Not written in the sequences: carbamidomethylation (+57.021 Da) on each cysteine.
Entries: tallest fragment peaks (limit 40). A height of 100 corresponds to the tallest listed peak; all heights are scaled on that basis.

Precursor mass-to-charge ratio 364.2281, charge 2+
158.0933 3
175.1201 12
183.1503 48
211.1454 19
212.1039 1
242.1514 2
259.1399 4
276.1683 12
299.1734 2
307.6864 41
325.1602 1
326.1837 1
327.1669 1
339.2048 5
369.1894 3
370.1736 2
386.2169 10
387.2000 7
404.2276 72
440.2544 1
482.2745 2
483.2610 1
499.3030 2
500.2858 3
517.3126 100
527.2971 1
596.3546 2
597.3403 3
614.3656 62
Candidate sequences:
* LPLQTR, probability 99%
Modifications: none; Monoisotopic mass: 726.4388 Da; Precursor mass error: +3.9 ppm; Matched intensity: 97%; Cleavages seen: 5 of 5; Protein match: VPS35 endosomal protein-sorting factor-like (VPS35L, Q7Z3J2)
Annotation: 517.3126 is y4, 404.2276 is y3, 614.3656 is y5, 183.1503 is a2, 307.6864 is y5(2+), 211.1454 is b2, 175.1201 is y1, 276.1683 is y2, 386.2169 is y3-H2O, 387.2000 is y3-NH3, 339.2048 is PLQ internal, 259.1399 is y2-NH3, 500.2858 is y4-NH3, 597.3403 is y5-NH3, 158.0933 is y1-NH3, 242.1514 is LQ internal, 299.1734 is y5-NH3(2+), 596.3546 is y5-H2O, 499.3030 is y4-H2O, 440.2544 is PLQT internal

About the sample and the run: Sample origin: Homo sapiens. Digestion enzyme: trypsin. Fragmentation: HCD.